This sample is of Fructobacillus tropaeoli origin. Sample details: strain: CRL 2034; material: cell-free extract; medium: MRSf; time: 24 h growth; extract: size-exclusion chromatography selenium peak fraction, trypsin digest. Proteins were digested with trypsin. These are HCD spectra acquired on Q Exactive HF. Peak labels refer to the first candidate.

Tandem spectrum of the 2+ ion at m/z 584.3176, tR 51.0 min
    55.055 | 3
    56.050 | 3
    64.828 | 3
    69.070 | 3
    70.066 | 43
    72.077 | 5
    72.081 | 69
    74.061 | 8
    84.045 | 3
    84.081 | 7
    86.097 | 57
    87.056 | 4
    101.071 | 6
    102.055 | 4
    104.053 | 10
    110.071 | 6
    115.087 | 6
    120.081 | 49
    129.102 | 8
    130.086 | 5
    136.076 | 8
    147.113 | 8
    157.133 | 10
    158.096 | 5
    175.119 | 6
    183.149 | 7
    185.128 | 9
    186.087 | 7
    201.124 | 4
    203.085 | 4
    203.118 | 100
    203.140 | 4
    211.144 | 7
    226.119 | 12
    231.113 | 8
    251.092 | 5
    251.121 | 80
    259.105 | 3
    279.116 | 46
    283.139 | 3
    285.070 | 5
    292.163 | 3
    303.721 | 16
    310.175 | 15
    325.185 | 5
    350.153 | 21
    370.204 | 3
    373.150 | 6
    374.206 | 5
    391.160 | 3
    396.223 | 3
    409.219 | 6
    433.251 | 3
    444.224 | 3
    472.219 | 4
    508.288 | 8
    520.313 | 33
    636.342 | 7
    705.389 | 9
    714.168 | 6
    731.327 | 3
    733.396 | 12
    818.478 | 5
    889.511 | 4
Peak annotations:
y1 +K: 147.113
y2 +Y: 310.175
y4 +PI: 520.313
y6 +GQ: 705.389
y7 +L: 818.478
y8 +A: 889.511
b2 +FM: 279.116
b3 +A: 350.153
y1-H2O: 129.102
y1-NH3: 130.086
y2-H2O: 292.163
a2: 251.121
internal AL-CO: 157.133
internal PI-CO: 183.149
internal AL: 185.128
internal GQ: 186.087
internal MA: 203.085
internal PI: 211.144
internal QP: 226.119
internal GQP: 283.139
internal PIY: 374.206
internal LGQP: 396.223
Imm-P: 70.066
Imm-Q-NH3: 84.045
Imm-K-NH3: 84.081
Imm-L/I: 86.097
Imm-Q: 101.071
Imm-M: 104.053
Imm-F: 120.081
Imm-Y: 136.076
Best hit: FMALGQPIYK, firm
Modifications: none
Molecular formula: C56H86N12O13S
Theoretical neutral mass: 1166.6158 Da
Precursor mass error: +4.1 ppm
Share of listed intensity explained: 59%
Bonds covered: 6 of 9
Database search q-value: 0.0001
Taxon: Fructobacillus tropaeoli
Measured neutral mass: 1166.621 Da
Order not fixed by the main ion series: F1-M2, G5-Q6, P7-I8
Probably co-isolated: EFNVEATVGAPQVAYR (3+, m/z 584.30): y1 175.119, b3 391.160, y3 409.219, y4 508.288, y5 636.342, y6 733.396